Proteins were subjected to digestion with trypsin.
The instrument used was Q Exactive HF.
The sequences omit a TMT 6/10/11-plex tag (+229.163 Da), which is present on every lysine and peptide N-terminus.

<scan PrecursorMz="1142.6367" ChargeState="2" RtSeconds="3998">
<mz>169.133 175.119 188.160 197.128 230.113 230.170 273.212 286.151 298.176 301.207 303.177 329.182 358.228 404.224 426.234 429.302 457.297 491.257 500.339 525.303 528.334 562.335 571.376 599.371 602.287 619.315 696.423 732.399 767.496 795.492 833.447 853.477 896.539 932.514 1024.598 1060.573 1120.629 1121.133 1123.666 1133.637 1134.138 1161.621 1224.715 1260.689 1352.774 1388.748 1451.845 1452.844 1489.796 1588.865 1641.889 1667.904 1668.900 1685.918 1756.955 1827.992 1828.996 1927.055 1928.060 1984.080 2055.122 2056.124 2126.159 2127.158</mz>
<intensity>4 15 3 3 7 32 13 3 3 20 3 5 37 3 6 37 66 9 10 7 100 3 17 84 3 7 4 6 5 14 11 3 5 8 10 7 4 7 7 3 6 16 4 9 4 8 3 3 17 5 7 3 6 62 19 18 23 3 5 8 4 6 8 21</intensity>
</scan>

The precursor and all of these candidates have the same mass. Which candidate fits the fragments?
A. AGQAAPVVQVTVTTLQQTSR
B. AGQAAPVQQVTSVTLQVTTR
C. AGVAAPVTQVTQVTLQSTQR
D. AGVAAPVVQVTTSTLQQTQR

C fits best.

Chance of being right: 99%
Fragment ions:
mz,ion
175.12,y1+
303.18,y2+
404.22,y3+
491.26,y4+
619.32,y5+
732.40,y6+
833.45,y7+
932.51,y8+
1060.57,y9+
1161.62,y10+
1260.69,y11+
1388.75,y12+
1489.80,y13+
1588.87,y14+
1685.92,y15+
1756.96,y16+
1827.99,y17+
1927.06,y18+
1984.08,y19+
301.21,b1+
358.23,b2+
457.30,b3+
528.33,b4+
599.37,b5+
696.42,b6+
795.49,b7+
896.54,b8+
1024.60,b9+
1123.67,b10+
1224.72,b11+
1352.77,b12+
1451.85,b13+
286.15,y2-NH3+
602.29,y5-NH3+
1667.90,y15-H2O+
1668.90,y15-NH3+
273.21,a1+
429.30,a3+
500.34,a4+
571.38,a5+
767.50,a7+
1133.64,prec-H2O++
1134.14,prec-NH3++
169.13,internal PV-CO
197.13,internal PV
230.11,internal TQ
298.18,internal PVT
329.18,internal VTQ
426.23,internal PVTQ
525.30,internal PVTQV
230.17,whole tag
1452.84,b13+ isotope
1829.00,y17+ isotope
1928.06,y18+ isotope